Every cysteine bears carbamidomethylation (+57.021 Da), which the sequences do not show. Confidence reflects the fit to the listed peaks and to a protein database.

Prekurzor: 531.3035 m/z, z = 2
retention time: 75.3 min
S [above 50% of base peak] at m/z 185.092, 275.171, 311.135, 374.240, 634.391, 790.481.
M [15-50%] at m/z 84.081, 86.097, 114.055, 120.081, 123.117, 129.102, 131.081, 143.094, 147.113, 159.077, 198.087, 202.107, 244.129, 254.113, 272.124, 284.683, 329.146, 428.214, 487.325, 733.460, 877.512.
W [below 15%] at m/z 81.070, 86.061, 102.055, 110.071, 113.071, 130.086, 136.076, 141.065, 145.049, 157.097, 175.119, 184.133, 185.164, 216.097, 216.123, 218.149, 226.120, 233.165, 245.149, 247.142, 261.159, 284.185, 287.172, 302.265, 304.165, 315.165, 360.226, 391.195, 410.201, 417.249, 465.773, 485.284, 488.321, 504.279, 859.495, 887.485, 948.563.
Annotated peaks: 84.081 (imm K-NH3); 86.061 (a1+); 86.097 (imm L/I); 114.055 (b1+); 120.081 (imm F); 129.102 (y1-H2O+); 130.086 (y1-NH3+); 131.081 (internal AS-CO); 141.065 (internal AS-H2O); 147.113 (y1+); 157.097 (a2+); 159.077 (internal AS); 185.092 (b2+); 198.087 (internal ASG-H2O); 216.097 (internal ASG); 218.149 (y2+); 233.165 (internal FI-CO); 244.129 (a3+); 247.142 (internal VF); 254.113 (b3-H2O+); 261.159 (internal FI); 272.124 (b3+); 275.171 (y3+); 304.165 (internal GVF); 311.135 (b4-H2O+); 315.165 (internal ASGV); 329.146 (b4+); 360.226 (internal VFI); 374.240 (y4+); 391.195 (internal SGVF); 410.201 (b5-H2O+); 417.249 (internal GVFI); 428.214 (b5+); 465.773 (y10-H2O++); 487.325 (y5+); 634.391 (y6+); 733.460 (y7+); 790.481 (y8+); 859.495 (y9-H2O+); 877.512 (y9+)
Peptide candidates: {"[Acetyl]-AASGVFIVGAK": "99%"}
Modifications: acetylation on the N-terminus; Theoretical neutral mass: 1060.5917 Da; Mass error: +0.7 ppm; Intensity explained: 77%; Bond coverage: 10 of 10; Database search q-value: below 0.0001; Taxon: Ectocarpus siliculosus; Order not fixed by the main ion series: none

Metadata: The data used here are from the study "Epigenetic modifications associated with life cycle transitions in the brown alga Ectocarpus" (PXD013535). Taxon: Ectocarpus siliculosus. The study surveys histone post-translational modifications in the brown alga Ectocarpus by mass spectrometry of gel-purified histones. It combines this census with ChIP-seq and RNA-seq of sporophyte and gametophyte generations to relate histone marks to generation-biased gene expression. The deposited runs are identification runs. Conditions of this sample: strain: Ec32; material: histones from isolated nuclei; extract: acid-extracted histones, SDS-PAGE gel band, protease digest. Enzymatic digestion was performed using trypsin. Data were collected with HCD fragmentation on Q Exactive HF-X.